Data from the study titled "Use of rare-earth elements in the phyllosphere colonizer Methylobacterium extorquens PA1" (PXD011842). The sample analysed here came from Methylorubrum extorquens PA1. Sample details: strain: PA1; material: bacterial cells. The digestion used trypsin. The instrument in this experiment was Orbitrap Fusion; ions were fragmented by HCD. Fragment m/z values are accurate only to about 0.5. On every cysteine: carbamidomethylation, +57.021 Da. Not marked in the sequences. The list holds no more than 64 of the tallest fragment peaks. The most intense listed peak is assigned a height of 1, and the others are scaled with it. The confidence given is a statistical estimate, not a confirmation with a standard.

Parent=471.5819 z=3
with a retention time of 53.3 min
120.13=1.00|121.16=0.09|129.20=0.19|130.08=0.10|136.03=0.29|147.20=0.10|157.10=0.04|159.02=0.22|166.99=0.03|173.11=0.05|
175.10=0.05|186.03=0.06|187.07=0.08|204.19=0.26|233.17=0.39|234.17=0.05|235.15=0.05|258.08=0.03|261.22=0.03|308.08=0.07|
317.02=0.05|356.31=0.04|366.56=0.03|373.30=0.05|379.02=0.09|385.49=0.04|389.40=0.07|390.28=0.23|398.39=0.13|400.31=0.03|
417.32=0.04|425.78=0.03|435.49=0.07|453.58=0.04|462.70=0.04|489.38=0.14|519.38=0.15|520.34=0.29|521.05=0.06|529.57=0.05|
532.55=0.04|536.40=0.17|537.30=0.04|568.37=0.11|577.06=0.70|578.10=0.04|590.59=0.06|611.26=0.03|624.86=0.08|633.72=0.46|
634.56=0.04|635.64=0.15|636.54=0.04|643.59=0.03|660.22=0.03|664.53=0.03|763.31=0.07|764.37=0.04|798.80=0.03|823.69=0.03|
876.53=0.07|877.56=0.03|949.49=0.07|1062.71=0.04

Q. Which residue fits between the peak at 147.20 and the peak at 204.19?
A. The gap is 56.99, which matches glycine (G), residue mass 57.02.

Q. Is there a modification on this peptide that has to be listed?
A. Nope.

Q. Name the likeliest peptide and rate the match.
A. {"FLDRQYTVWGK": "99%"}

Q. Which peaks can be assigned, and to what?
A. 120.13 is F immonium; 577.06 is y9++; 633.72 is y10++ or b10++; 233.17 is a2; 136.03 is Y immonium; 204.19 is y2; 390.28 is y3; 159.02 is W immonium; 129.20 is y1-H2O; 519.38 is y8++; 489.38 is y4; 147.20 is y1; 590.59 is y5; 373.30 is y3-NH3; 532.55 is b4; 261.22 is b2

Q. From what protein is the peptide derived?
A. Peptidyl-prolyl cis-trans isomerase (ppiB, A0A1S1P3R2), residues 112 to 122.

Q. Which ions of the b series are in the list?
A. b2 and b4.